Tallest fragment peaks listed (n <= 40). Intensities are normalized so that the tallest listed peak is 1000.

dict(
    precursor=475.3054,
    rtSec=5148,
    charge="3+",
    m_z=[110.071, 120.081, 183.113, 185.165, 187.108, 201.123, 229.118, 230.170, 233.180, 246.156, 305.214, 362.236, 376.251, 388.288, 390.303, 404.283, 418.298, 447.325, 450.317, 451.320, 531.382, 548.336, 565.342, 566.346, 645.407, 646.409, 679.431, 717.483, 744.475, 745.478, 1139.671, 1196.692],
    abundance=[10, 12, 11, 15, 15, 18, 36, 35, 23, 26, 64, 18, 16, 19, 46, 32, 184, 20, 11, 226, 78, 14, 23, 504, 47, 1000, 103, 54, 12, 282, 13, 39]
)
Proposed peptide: [TMTpro]-ILDVLDK[TMTpro] (probable, 95%)
PTMs: a TMTpro tag on the N-terminus and a TMTpro tag on K7; Explained intensity: 87%; Cleavages seen: 6 of 6; Precursor neutral mass: 1422.894 Da; Termini: one end was not made by the enzyme; Order not fixed by the main ion series: none
Labelled peaks:
201.123: internal LD-28
229.118: internal LD
305.214: tag ion
390.303: a1
418.298: b1
451.320: y1
531.382: b2
548.336: y2-18
566.346: y2
646.409: b3
679.431: y3
717.483: a4
745.478: b4

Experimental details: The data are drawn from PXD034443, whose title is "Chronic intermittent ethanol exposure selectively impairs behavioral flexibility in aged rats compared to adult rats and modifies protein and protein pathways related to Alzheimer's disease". The sample material stems from Rattus norvegicus. The sample: material: hippocampus; time: aged (70 weeks old at start); tmt mix: ethanol gavage and water gavage rats; fraction: 11. Proteolysis: trypsin. Instrument = Q Exactive HF.